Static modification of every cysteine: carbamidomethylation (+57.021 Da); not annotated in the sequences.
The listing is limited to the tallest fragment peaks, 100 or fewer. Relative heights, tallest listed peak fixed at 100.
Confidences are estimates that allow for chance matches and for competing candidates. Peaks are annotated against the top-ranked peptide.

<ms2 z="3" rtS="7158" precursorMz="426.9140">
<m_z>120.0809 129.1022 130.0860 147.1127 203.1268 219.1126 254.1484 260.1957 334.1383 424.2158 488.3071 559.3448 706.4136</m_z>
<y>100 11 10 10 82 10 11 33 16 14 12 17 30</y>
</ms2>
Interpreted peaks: 120.0809: F immonium, 129.1022: y1-H2O, 130.0860: y1-NH3, 147.1127: y1, 219.1126: internal FA, 260.1957: y2, 334.1383: internal FAD, 488.3071: y4, 559.3448: y5, 706.4136: y6
Suggested sequence: STISAIFADILK (confidence 0.90)
PTMs: none
Elemental formula: C59H99N13O18
Calculated mass: 1277.7231 Da
Error: -2.3 ppm
Bond coverage: 5 of 11
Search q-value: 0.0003
Taxon: Streptococcus mutans
Neutral mass: 1277.720 Da

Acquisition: Sample from Streptococcus mutans serotype C. Sample conditions: material: cytoplasmic membrane; medium: Terleckyj defined medium; genotype: srtA deletion. Proteolysis was carried out with trypsin. Instrument | Q Exactive HF.